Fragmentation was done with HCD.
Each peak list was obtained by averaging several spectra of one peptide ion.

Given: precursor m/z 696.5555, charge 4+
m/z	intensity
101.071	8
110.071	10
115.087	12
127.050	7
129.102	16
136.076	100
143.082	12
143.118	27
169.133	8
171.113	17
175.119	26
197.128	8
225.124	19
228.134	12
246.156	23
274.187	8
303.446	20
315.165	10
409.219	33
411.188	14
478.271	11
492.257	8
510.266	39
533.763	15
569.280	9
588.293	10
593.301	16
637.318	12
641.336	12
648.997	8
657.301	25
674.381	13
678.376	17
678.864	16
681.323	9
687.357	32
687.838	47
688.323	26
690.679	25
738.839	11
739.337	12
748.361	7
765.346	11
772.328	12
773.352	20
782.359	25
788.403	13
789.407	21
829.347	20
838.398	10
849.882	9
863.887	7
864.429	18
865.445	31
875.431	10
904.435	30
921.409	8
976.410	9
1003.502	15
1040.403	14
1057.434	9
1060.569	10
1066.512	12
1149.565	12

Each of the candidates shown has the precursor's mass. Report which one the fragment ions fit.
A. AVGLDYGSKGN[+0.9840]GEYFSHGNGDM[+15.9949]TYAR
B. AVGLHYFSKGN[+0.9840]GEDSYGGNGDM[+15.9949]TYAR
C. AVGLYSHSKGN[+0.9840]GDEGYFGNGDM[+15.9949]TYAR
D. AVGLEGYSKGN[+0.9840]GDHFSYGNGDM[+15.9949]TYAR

Result: B, AVGLHYFSKGN[+0.9840]GEDSYGGNGDM[+15.9949]TYAR. Matched b and y ions: 9 for A, 20 for B, 10 for C and 9 for D.

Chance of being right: 0.99
Ion assignments: 110.071: immonium H, 136.076: immonium Y, 143.118: a2, 171.113: b2, 175.119: y1, 228.134: b3, 246.156: y2, 409.219: y3, 478.271: b5, 492.257: y4-H2O, 510.266: y4, 588.293: b11 2+, 593.301: y5-CH4SO, 641.336: b6, 657.301: y5, 681.323: b13 2+, 738.839: b14 2+, 739.337: b14 2+ 13C, 765.346: y7-CH4SO, 772.328: y6, 773.352: b15-H2O 2+, 782.359: b15 2+, 788.403: b7, 829.347: y7, 863.887: b16 2+, 875.431: b8, 1040.403: y10-NH3, 1057.434: y10, 1060.569: b10